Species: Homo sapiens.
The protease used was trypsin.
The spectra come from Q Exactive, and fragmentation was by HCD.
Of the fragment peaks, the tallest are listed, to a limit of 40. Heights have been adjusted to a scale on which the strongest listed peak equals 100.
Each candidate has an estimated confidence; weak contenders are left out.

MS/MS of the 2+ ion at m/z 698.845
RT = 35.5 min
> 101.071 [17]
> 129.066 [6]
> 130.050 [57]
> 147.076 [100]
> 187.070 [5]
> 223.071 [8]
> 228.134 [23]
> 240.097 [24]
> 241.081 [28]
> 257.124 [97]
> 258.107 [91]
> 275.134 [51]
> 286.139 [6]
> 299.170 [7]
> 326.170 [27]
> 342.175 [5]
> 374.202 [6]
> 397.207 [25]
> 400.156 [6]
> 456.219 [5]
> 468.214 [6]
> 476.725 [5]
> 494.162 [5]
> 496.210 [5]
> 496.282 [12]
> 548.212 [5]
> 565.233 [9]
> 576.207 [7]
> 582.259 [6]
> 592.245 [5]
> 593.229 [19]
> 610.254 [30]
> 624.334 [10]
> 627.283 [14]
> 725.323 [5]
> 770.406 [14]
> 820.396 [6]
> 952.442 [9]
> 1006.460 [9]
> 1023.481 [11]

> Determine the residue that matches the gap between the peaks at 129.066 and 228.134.
Between the peaks lies a gap of 99.068, matching valine (V), for which the residue mass is 99.068.

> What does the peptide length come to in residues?
Residue count: 14.

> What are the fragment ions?
* 101.07 = a(2)
* 129.07 = b(2)
* 130.05 = y(1)-NH3
* 147.08 = y(1)
* 187.07 = DA internal
* 228.13 = b(3)
* 257.12 = y(2)-H2O
* 258.11 = y(2)-NH3
* 275.13 = y(2)
* 286.14 = DAV internal
* 299.17 = AVQ internal
* 326.17 = PLD internal
* 342.18 = b(4)
* 374.20 = y(3)
* 397.21 = PLDA internal
* 400.16 = NNGN internal
* 456.22 = b(5)
* 496.21 = b(6)-NH3
* 610.25 = b(7)-NH3
* 624.33 = PLDAVQ internal
* 627.28 = b(7)
* 770.41 = y(7)
* 820.40 = b(9)-NH3
* 952.44 = b(10)
* 1006.46 = b(11)-NH3
* 1023.48 = b(11)

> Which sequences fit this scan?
{"AGVNNGNPLDAVQQ": 0.99}

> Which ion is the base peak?
Ion: y(1). m/z: 147.076. Corresponds to the last residue (Q), charge 1+.